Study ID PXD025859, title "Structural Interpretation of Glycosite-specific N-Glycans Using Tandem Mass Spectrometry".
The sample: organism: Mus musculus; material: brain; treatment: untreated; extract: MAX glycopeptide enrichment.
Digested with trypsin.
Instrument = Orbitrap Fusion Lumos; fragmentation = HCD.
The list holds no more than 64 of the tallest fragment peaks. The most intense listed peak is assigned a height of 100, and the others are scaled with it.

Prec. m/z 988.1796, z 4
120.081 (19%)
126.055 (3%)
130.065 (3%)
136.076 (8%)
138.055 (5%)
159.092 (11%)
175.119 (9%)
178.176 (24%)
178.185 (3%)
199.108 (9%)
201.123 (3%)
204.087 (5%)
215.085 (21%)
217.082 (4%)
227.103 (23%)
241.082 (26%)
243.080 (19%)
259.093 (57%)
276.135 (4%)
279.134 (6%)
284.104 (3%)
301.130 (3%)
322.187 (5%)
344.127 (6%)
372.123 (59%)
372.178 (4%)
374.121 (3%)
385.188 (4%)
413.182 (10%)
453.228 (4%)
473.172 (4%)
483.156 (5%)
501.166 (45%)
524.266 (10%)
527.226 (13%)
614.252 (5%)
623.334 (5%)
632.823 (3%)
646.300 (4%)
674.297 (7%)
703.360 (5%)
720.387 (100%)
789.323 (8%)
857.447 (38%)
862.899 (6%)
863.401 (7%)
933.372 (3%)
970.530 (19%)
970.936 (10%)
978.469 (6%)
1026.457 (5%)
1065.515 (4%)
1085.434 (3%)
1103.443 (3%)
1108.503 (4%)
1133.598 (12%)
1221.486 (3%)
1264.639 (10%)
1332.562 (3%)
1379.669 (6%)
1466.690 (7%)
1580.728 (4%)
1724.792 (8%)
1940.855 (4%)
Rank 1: C[Pyro-carbamidomethyl]VEELPEWNFDGSSTFQSEGSNSDMYLHPVAMFR
Confidence: medium
Runners-up: nothing close
Peak annotations: imm F = 120.081; imm Y = 136.076; imm W = 159.092; y1 = 175.119; internal PE-CO = 199.108; a2 = 215.085; internal SE = 217.082; internal PE = 227.103; internal EE-H2O = 241.082; b2 = 243.080; internal EE = 259.093; internal FQ = 276.135; internal WN = 301.130; y2 = 322.187; a3 = 344.127; b3 = 372.123; internal EEL = 372.178; internal PEW = 413.182; y3 = 453.228; a4 = 473.172; b4-H2O = 483.156; b4 = 501.166; y4 = 524.266; internal PEWN = 527.226; b5 = 614.252; y5 = 623.334; y10^2 = 632.823; internal PEWNF = 674.297; y6-NH3 = 703.360; y6 = 720.387; internal PEWNFD = 789.323; y7 = 857.447; y15^2 = 862.899; y15^2 isotope = 863.401; y8 = 970.530; y17^2 = 970.936; y18-NH3^2 = 1026.457; y19^2 = 1108.503; y9 = 1133.598; y10 = 1264.639; y11 = 1379.669; y12 = 1466.690; y13 = 1580.728; y15 = 1724.792; y17 = 1940.855